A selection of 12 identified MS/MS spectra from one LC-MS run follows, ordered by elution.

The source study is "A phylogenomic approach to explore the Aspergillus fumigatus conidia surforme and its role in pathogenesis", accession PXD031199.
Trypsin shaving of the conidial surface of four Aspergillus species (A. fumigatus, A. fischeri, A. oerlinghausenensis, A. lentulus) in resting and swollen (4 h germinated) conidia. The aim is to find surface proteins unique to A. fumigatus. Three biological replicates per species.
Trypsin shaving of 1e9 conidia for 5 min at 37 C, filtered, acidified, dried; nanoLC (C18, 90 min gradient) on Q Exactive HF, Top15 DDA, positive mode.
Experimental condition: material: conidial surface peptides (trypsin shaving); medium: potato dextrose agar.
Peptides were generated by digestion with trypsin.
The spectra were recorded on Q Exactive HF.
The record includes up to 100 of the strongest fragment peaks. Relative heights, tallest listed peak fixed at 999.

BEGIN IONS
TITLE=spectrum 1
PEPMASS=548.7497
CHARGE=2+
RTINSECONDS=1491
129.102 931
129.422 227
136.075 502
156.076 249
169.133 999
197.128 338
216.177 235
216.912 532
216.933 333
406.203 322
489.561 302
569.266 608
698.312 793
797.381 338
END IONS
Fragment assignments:
  136.075 Y immonium
  406.203 y4
  569.266 y5
  698.312 y6
  797.381 y7
Sequences that fit:
#1 DSPVEYSGSR (fairly high)

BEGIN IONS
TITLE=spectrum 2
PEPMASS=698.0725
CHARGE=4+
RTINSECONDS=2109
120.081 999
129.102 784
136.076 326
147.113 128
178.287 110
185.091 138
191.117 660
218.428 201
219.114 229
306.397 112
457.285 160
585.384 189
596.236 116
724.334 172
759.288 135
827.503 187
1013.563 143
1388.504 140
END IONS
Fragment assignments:
  120.081 F immonium
  129.102 y1-H2O
  136.076 Y immonium
  147.113 y1
  191.117 a2
  219.114 b2
  457.285 y4
  585.384 y5
  827.503 y7
  1013.563 y9
Sequences that fit:
#1 AFAEEHEYDTEPNDQGEIEKRPGK (fairly high)

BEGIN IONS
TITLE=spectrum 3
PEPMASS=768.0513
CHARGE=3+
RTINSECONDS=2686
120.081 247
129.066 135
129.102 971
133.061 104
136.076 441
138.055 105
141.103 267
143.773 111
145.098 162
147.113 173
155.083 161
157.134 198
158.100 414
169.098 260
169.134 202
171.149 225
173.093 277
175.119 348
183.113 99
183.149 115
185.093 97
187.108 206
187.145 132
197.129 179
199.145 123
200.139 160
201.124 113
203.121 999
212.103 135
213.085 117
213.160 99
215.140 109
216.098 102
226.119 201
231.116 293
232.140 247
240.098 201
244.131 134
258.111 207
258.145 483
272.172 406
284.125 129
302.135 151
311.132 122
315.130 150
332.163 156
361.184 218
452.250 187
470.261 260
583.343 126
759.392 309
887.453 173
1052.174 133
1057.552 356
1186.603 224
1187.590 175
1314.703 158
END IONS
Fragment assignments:
  175.119 y1
  203.121 a2
  231.116 b2
  232.140 y2
  284.125 internal TAE-H2O
  302.135 internal TAE
  315.130 internal QAD
  332.163 b3
  361.184 y3
  759.392 y7
  887.453 y8
  1057.552 y10
  1186.603 y11
  1314.703 y12
Sequences that fit:
#1 MVTAEQADAAKEGLQGEVIEGR (fairly high)

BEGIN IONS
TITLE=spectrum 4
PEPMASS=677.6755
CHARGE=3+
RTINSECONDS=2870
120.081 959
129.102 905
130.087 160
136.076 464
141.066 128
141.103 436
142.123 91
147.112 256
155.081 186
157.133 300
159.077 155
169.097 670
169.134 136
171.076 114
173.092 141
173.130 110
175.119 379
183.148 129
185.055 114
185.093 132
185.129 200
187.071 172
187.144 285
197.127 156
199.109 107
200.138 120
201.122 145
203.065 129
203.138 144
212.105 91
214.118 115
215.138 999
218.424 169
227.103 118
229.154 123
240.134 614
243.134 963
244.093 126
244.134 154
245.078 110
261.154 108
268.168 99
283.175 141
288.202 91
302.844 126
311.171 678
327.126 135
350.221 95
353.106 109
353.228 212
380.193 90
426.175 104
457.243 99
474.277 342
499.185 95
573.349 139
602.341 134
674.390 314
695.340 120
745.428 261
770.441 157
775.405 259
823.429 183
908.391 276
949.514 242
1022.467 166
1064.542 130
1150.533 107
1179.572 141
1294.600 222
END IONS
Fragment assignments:
  120.081 F immonium
  129.102 y1-H2O
  130.087 y1-NH3
  147.112 y1
  214.118 internal AAA
  215.138 a2
  240.134 internal APA
  243.134 b2
  261.154 y3
  311.171 internal APAA
  457.243 y5-NH3
  474.277 y5
  573.349 y6
  674.390 y7
  695.340 y14-H2O++
  745.428 y8
  949.514 y10
  1064.542 y11
  1179.572 y12
  1294.600 y13
Sequences that fit:
#1 IEAPAAAIDDDGFATVGRGGK (high)

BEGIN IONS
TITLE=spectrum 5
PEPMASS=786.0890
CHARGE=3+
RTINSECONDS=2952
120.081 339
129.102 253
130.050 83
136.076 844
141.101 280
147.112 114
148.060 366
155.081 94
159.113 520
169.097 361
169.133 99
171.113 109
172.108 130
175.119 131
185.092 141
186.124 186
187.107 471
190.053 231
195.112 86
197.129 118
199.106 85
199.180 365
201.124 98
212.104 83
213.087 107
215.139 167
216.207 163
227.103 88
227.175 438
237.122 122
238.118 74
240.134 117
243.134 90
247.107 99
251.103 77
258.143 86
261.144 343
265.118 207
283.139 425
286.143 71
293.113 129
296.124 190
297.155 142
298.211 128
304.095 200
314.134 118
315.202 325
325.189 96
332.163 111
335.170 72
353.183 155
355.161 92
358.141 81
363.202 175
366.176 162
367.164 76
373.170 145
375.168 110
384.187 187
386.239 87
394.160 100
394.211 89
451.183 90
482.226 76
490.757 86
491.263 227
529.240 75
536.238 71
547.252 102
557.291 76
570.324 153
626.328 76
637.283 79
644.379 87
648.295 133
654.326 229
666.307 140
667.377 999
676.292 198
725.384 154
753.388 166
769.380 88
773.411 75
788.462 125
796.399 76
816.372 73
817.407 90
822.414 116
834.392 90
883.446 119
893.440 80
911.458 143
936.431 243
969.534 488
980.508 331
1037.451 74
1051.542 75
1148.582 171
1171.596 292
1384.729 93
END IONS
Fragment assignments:
  129.102 y1-H2O
  136.076 Y immonium
  147.112 y1
  199.180 a2
  201.124 y2-NH3
  227.175 b2
  240.134 internal APA
  258.143 internal VSA
  296.124 internal PSE-H2O
  297.155 internal PAQ
  298.211 b3
  314.134 internal PSE
  315.202 y3
  325.189 y7-H2O++
  353.183 internal PAPS
  363.202 internal APPP
  386.239 y4
  482.226 internal PAPSE
  490.757 y10++
  491.263 internal PPPAQ
  570.324 y6
  654.326 internal PPPAQY
  667.377 y7
  788.462 b8
  883.446 y9
  980.508 y10
  1051.542 y11
  1148.582 y12
Sequences that fit:
#1 ILAPPPAQYVSAPAPSEPPSAPAK (high)

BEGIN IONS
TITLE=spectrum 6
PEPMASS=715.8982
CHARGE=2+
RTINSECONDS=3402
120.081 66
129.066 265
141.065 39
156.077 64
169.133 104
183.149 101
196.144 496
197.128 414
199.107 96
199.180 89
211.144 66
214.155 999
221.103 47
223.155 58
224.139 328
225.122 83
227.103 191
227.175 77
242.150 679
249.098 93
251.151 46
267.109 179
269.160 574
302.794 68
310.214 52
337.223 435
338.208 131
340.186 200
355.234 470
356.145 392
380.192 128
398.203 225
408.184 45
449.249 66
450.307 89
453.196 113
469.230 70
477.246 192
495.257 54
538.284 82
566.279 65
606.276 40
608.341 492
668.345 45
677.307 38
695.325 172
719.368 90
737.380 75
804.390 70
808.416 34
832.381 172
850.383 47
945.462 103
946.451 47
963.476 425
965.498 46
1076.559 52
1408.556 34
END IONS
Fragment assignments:
  183.149 internal LP-CO
  199.107 internal PE-CO
  199.180 internal IL-CO
  211.144 internal LP
  214.155 a2
  224.139 b2-H2O
  225.122 b2-NH3
  227.103 internal PE
  227.175 internal IL
  242.150 b2
  249.098 internal EH-H2O
  251.151 y2-H2O
  267.109 internal EH
  269.160 y2
  337.223 b3-H2O
  338.208 b3-NH3
  340.186 internal LPE
  355.234 b3
  356.145 internal PEE
  380.192 y3-H2O
  398.203 y3
  450.307 b4-H2O
  453.196 internal PEEP
  469.230 internal LPEE
  477.246 internal PIEH
  566.279 internal PEEPI
  608.341 y5
  695.325 internal PEEPIE
  719.368 y6-H2O
  737.380 y6
  945.462 y8-H2O
  963.476 y8
  1076.559 y9
Sequences that fit:
#1 QILLPEEPIEHI (high)

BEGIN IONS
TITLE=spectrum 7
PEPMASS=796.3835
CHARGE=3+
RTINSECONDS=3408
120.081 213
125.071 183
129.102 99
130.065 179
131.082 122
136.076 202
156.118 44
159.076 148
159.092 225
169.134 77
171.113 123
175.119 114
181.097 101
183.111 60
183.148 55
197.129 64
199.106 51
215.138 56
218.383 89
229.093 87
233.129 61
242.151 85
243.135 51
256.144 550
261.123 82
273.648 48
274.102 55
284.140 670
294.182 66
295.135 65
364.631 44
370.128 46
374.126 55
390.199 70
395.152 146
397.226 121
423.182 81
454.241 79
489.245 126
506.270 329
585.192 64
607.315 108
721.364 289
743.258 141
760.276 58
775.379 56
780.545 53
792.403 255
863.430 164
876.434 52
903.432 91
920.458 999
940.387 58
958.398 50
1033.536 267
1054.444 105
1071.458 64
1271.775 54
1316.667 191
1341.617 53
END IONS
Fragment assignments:
  131.082 a2
  136.076 Y immonium
  159.076 b2
  159.092 W immonium
  171.113 internal LG
  175.119 y1
  181.097 internal PT-H2O
  197.129 internal TL-H2O
  199.106 internal PT
  215.138 internal TL
  229.093 internal NN
  233.129 internal PY-CO
  256.144 internal PW-CO
  261.123 internal PY
  274.102 b3
  284.140 internal PW
  374.126 internal DGSN
  454.241 internal PWLG
  489.245 y4-NH3
  506.270 y4
  607.315 y5
  721.364 y6
  743.258 b8-NH3
  760.276 b8
  775.379 y7-NH3
  792.403 y7
  863.430 y8
  903.432 y9-NH3
  920.458 y9
  940.387 b10-H2O
  958.398 b10
  1033.536 y10
  1054.444 b11-NH3
  1071.458 b11
  1316.667 y12
Sequences that fit:
#1 SADGSNNNPTLPWLGAANTPYAR (high)

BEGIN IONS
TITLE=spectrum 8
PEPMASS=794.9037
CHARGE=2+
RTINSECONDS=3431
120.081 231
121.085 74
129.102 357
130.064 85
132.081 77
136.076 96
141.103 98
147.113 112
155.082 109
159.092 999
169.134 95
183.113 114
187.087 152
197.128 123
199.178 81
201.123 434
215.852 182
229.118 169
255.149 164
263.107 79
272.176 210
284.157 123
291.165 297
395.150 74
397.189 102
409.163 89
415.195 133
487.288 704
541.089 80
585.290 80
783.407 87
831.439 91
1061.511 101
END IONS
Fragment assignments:
  129.102 y1-H2O
  147.113 y1
  159.092 W immonium
  169.134 internal PV-CO
  197.128 internal PV
  201.123 a2
  229.118 b2
  291.165 y3
  397.189 b3-H2O
  415.195 b3
  487.288 y5
  831.439 y8
  1061.511 y10
Sequences that fit:
#1 EVWITETGWPVSGK (high)

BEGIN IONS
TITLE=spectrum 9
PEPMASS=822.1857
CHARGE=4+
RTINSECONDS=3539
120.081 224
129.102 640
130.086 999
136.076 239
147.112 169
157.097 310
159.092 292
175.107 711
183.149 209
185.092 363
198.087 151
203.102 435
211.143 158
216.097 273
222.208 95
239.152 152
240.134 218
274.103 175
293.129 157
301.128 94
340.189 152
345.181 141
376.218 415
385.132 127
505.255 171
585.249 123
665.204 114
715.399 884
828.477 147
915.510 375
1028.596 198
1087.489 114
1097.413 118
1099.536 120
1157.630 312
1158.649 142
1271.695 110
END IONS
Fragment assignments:
  129.102 y1-H2O
  130.086 y1-NH3
  147.112 y1
  157.097 internal GV
  159.092 W immonium
  175.107 a2
  183.149 internal LP-CO
  185.092 b2-H2O
  198.087 internal SQ-H2O
  203.102 b2
  211.143 internal LP
  216.097 internal SQ
  274.103 internal SEG
  301.128 internal WN
  376.218 y3
  505.255 y4
  715.399 y6
  828.477 y7
  915.510 y8
  1028.596 y9
  1157.630 y10
Sequences that fit:
#1 TTSQSEGVWNIKDLEAQKIELSLPIETQK (fairly high)

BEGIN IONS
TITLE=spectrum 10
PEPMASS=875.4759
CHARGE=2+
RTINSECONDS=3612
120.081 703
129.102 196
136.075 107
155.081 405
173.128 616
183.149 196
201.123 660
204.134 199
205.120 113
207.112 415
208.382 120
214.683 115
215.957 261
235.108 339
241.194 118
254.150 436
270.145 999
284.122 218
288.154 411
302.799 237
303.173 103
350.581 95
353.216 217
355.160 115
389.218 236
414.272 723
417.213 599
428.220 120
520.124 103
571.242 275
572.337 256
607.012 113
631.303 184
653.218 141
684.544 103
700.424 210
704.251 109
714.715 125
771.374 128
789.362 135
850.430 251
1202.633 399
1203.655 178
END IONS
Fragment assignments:
  120.081 F immonium
  129.102 y1-H2O
  136.075 Y immonium
  155.081 internal PG
  173.128 a2
  201.123 b2
  204.134 y2
  207.112 internal SF-CO
  235.108 internal SF
  254.150 internal PGV
  270.145 b3-H2O
  288.154 b3
  353.216 internal PGVV
  414.272 y4
  417.213 b4-H2O
  572.337 y6
  850.430 y8
  1202.633 y12
Sequences that fit:
#1 SLSFIPGVVYDSAPIGK (fairly high)

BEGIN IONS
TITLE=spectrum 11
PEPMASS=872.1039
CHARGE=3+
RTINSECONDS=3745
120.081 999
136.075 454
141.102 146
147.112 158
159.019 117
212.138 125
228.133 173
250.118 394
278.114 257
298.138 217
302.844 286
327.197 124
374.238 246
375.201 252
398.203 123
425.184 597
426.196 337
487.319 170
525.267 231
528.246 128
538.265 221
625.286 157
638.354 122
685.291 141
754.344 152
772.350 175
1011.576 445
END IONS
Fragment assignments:
  120.081 F immonium
  136.075 Y immonium
  147.112 y1
  228.133 internal QV
  250.118 a2
  278.114 b2
  298.138 internal PAE
  374.238 y3
  425.184 b3
  426.196 internal PAEQ
  487.319 y4
  525.267 internal PAEQV
  538.265 b4
  685.291 b5
  1011.576 y9
Sequences that fit:
#1 NYFIM[+15.9949]PPPTYSEFPAEQVLNIK (fairly high)

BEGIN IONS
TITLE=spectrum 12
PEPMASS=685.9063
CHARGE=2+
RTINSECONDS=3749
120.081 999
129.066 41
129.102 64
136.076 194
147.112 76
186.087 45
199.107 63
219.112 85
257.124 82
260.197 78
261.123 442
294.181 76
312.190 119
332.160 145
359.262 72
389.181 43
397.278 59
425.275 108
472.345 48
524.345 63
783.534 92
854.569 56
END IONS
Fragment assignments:
  120.081 F immonium
  129.066 internal AG
  129.102 y1-H2O
  147.112 y1
  186.087 internal GQ
  199.107 internal PT
  219.112 internal FA
  257.124 internal AGQ
  260.197 y2
  261.123 b2
  294.181 internal PTI-H2O
  312.190 internal PTI
  332.160 b3
  359.262 y3
  389.181 b4
  425.275 internal PTII
  472.345 y4
  524.345 internal PTIIV
  783.534 y7
  854.569 y8
Sequences that fit:
#1 [+42.0106]-AFAGQAPTIIVLK (high)